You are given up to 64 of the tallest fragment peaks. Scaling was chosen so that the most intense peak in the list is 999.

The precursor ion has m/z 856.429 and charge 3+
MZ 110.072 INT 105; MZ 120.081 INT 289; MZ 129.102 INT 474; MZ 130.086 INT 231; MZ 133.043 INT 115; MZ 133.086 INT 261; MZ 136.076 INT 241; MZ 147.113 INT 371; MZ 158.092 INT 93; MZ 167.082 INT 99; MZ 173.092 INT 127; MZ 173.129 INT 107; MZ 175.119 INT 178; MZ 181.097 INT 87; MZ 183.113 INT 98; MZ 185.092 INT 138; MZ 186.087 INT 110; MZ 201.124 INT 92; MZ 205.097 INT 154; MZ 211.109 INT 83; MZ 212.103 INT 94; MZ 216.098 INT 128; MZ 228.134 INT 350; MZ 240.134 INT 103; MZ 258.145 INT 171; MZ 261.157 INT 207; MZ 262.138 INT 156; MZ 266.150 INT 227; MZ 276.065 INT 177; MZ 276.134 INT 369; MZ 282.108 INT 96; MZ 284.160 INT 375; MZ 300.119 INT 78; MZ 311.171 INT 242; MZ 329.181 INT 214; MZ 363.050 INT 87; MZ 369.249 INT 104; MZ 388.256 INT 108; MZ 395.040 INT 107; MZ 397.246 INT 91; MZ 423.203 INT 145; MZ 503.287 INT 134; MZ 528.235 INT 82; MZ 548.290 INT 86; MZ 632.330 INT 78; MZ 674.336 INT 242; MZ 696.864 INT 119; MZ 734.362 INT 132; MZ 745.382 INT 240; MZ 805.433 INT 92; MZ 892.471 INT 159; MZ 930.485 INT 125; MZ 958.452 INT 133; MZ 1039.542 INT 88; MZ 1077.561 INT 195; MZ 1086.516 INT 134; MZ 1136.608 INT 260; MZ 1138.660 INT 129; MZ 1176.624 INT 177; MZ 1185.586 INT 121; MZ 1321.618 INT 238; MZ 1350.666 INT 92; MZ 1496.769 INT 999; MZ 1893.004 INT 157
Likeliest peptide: LNTAC(+57.02)DPSVLPTLVQSHWC(+57.02)QLK (0.99)
Theoretical neutral mass: 2566.2672 Da
Share of listed intensity explained: 44%
Observed mass: 2566.265 Da
Order not fixed by the main ion series: L1-N2, A4-D6, P7-V9, P11-L13, S16-H17, Q20-L21
Fragment ions: 147.113: y_1; 388.256: y_3; 548.290: y_4; 734.362: y_5; 958.452: y_7; 1086.516: y_8; 1185.586: y_9; 1496.769: y_12; 805.433: y_13 2+; 1893.004: y_16; 228.134: b_2; 329.181: b_3; 129.102: y_1-H2O; 130.086: y_1-NH3; 211.109: b_2-NH3; 311.171: b_3-H2O; 266.150: internal-PSV-H2O; 282.108: internal-DPS-H2O; 284.160: internal-PSV; 300.119: internal-DPS; 397.246: internal-PSVL; 110.072: Imm-H; 133.043: Imm-C(cam)

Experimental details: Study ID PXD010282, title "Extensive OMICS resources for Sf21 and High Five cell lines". Organisms in this study: Spodoptera frugiperda and Trichoplusia ni. Conditions of this sample: strain: Sf21; material: cells; extract: tryptic peptides, high pH reversed-phase prefractionated; method: MaxQuant Andromeda peak list, HCD FTMS. The proteins were cleaved with trypsin. Peaks come from MaxQuant's processed lists, in which most multiply charged fragments are given as 1+.